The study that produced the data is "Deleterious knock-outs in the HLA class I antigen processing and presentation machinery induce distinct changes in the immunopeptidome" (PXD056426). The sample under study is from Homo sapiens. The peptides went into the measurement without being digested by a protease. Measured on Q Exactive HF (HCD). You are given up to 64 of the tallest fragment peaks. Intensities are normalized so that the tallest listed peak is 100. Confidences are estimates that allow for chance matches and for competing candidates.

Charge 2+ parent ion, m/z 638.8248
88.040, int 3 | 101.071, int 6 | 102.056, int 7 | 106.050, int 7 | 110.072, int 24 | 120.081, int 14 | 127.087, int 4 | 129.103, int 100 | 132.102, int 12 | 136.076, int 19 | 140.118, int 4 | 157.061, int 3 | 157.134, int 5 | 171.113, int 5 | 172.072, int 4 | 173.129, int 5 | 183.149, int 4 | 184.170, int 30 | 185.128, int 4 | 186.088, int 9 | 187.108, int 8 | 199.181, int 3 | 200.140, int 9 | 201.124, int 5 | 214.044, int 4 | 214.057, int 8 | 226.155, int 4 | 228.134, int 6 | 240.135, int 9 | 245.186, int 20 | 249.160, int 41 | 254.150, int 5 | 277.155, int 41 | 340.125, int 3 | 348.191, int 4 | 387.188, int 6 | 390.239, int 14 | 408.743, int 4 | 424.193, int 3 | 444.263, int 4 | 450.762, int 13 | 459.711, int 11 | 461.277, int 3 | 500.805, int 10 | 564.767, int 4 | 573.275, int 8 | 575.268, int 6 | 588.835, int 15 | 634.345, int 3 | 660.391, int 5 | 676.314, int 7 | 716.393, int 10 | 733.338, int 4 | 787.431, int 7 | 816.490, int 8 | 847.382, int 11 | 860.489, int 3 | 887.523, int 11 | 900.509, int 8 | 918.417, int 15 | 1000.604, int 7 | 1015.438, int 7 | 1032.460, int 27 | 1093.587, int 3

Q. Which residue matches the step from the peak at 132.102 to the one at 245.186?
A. Difference 113.084, in line with leucine or isoleucine (L/I) (residue mass 113.084).

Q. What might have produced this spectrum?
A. KEESTTGNANLL
ID confidence: 99%

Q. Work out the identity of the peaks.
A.
m/z 102.056: imm. E
m/z 132.102: y1
m/z 240.135: b2-H2O
m/z 245.186: y2
m/z 387.188: b3
m/z 424.193: b8²⁺
m/z 459.711: b9²⁺
m/z 564.767: b11-NH3²⁺
m/z 573.275: b11²⁺
m/z 575.268: b5
m/z 676.314: b6
m/z 733.338: b7
m/z 847.382: b8
m/z 918.417: b9
m/z 1015.438: b10-NH3
m/z 1032.460: b10

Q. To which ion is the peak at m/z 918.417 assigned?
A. The ion b9 accounts for m/z 918.417: the first 9 residues (KEESTTGNA), charge 1+.

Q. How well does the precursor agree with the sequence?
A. Referenced to the computed m/z of 638.8226, the error is +3.4 ppm.

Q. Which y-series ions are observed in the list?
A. y1 and y2.

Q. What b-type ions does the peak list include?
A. b3, b5, b6, b7, b8, b9, b10 and b11.